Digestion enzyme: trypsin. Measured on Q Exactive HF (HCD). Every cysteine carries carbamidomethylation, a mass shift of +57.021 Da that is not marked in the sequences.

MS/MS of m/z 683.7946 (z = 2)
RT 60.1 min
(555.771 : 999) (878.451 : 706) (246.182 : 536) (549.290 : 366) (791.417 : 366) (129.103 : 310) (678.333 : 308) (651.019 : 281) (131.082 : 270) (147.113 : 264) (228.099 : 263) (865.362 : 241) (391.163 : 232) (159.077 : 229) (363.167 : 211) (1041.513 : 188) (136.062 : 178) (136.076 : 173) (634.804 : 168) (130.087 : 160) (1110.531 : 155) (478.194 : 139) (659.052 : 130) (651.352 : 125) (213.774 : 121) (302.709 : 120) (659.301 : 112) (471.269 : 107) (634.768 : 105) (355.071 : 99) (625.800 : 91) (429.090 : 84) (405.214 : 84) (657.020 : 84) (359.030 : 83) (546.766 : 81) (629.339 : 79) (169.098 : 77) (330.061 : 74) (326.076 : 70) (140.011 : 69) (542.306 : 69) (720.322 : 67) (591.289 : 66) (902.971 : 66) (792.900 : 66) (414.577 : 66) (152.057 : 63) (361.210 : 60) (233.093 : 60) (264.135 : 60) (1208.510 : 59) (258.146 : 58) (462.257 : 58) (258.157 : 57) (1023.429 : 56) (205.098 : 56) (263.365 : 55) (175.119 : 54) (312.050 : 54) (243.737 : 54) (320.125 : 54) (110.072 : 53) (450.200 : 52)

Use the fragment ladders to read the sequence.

The precursor ion at m/z 683.7946 carries charge 2+, so its neutral mass is 1365.575 Da.

Reading from the C-terminal end, the y series starts at water plus a proton (19.018):
y1 147.113: +128.095 = K
y2 246.182: +99.069 = V
y3 361.210: +115.028 = D
y4 462.257: +101.047 = T
y5 549.290: +87.033 = S
y6 678.333: +129.043 = E
y7 791.417: +113.084 = L/I
y8 878.451: +87.034 = S
y9 1041.513: +163.062 = Y
y10 1208.510: +166.997 = S(+79.97)
Whole peptide (MH+) minus the last y ion: 158.07 = perhaps A + S, or G + T (order unknown)

For the b series, read from the N-terminus and start from a proton (1.007):
b2 159.077: +158.070 = perhaps A + S, or G + T (order unknown)
b3 326.076: +166.999 = S(+79.97)

That gives {158.070}S[Phospho]YSLESTDVK; these steps do not settle the rest. L stands for leucine or isoleucine, which have the same mass.

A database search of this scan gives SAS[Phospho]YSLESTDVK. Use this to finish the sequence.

158.070 Da is SA, whose residues add up to 158.069.
Peptide mass: 1365.570 Da (calculated).

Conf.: very strong
Marked peaks: 129.103 is y1-H2O | 130.087 is y1-NH3 | 131.082 is a2 | 136.076 is immonium Y | 147.113 is y1 | 159.077 is b2 | 228.099 is b3-H3PO4 | 246.182 is y2 | 326.076 is b3 | 361.210 is y3 | 391.163 is b4-H3PO4 | 462.257 is y4 | 478.194 is b5-H3PO4 | 549.290 is y5 | 555.771 is y10-H3PO4++ | 634.804 is precursor-H3PO4++ | 678.333 is y6 | 720.322 is b7-H3PO4 | 791.417 is y7 | 878.451 is y8 | 1023.429 is b10-H3PO4 | 1041.513 is y9 | 1110.531 is y10-H3PO4 | 1208.510 is y10